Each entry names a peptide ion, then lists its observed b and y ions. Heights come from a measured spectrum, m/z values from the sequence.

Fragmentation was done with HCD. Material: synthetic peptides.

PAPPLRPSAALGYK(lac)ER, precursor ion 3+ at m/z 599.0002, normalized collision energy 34
169.0972 17 <b2>
175.1190 14 <y1>
266.1499 1 <b3>
304.1616 2 <y2>
334.1741 2 <y4^2+>
362.6848 2 <y5^2+>
408.7400 1 <b8^2+>
419.2269 2 <y6^2+>
490.2640 1 <y8^2+>
504.2776 5 <y3>
660.3569 1 <y11^2+>
667.3409 4 <y4>
716.8990 5 <y12^2+>
724.3624 21 <y5>
765.4254 100 <y13^2+>
813.9517 92 <y14^2+>
837.4465 5 <y6>
849.4703 20 <y15^2+>
908.4836 1 <y7>
1163.6055 10 <y10>

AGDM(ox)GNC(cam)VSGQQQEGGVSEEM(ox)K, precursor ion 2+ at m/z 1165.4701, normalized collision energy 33
147.1128 14 <y1>
244.0928 53 <b3>
294.1482 82 <y2>
391.1282 26 <b4>
423.1908 24 <y3>
552.2334 33 <y4>
562.1926 41 <b6>
639.2654 100 <y5>
795.3553 32 <y7>
852.3768 67 <y8>
981.4194 40 <y9>
1109.4779 18 <y10>
1422.6166 16 <y13>
1509.6486 55 <y14>

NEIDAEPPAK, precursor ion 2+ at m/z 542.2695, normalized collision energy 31
147.1128 50 <y1>
218.1499 9 <y2>
244.0928 83 <b2>
315.2027 8 <y3>
357.1768 31 <b3>
412.2554 100 <y4>
420.7267 100 <y8^2+>
472.2038 14 <b4>
541.2980 5 <y5>
612.3351 24 <y6>
727.3621 65 <y7>
769.3363 3 <b7>
840.4462 58 <y8>
937.4261 5 <b9>